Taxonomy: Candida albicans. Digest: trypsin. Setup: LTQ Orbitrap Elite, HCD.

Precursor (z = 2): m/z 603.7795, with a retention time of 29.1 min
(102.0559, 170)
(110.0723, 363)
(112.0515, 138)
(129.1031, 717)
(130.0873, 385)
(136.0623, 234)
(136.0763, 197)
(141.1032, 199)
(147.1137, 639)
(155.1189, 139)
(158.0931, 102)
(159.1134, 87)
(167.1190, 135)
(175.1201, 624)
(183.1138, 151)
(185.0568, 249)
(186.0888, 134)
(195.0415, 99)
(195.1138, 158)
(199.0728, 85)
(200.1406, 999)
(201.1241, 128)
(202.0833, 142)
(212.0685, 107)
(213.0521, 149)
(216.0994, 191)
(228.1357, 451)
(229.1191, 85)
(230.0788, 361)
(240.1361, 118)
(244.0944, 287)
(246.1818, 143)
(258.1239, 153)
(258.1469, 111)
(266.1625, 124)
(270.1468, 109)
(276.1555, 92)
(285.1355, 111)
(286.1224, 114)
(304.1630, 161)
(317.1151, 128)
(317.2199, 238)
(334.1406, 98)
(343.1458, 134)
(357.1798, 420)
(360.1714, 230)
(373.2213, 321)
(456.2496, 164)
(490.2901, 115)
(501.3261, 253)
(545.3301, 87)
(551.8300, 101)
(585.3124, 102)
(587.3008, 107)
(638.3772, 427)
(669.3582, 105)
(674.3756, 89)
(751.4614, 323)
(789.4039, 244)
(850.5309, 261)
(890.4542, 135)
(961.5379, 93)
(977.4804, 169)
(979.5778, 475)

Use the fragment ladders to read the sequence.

Charge 2+ and m/z 603.7795 put the neutral mass of the precursor at 1205.544 Da.

y ladder from the C-terminus, baseline water + proton = 19.018:
y1 147.1137: +128.0959 = K
y2 246.1818: +99.0681 = V
y3 317.2199: +71.0381 = A
y5 545.3301: +228.1102 = maybe D + L/I, or E + V, or M + P; order not shown
y6 674.3756: +129.0455 = E
y7 789.4039: +115.0283 = D
y8 890.4542: +101.0503 = T
y9 977.4804: +87.0262 = S
From the final y ion to the whole peptide (MH+): 229.07 = maybe D + N; order not shown

Beginning at a proton (1.007), read the b ions from the N-terminus:
b2 230.0788: +229.0715 = maybe D + N; order not shown
b3 317.1151: +87.0363 = S

These steps get as far as <229.0715>STDE<228.1102>AVK, leaving the gaps open.

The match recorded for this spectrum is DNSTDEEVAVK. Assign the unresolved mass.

Gap 229.0715 -> DN (229.070)
Gap 228.1102 -> EV (228.111)
Whole peptide: calculated 1205.541 Da, measured 1205.544.

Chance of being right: 0.99
Peak annotations:
y1: 147.1137
y2: 246.1818
y3: 317.2199
y5: 545.3301
y6: 674.3756
y7: 789.4039
y8: 890.4542
y9: 977.4804
b2: 230.0788
b3: 317.1151
y1-H2O: 129.1031
y1-NH3: 130.0873
b2-H2O: 212.0685
b2-NH3: 213.0521
a2: 202.0833
imm. E: 102.0559
Further peaks fit a co-eluting peptide: NIEVLHKPTR/2 at m/z 603.85, with y1 175.1201, b2 228.1357, b3 357.1798, y3 373.2213, b4 456.2496, y5 638.3772, y6 751.4614, y7 850.5309, y8 979.5778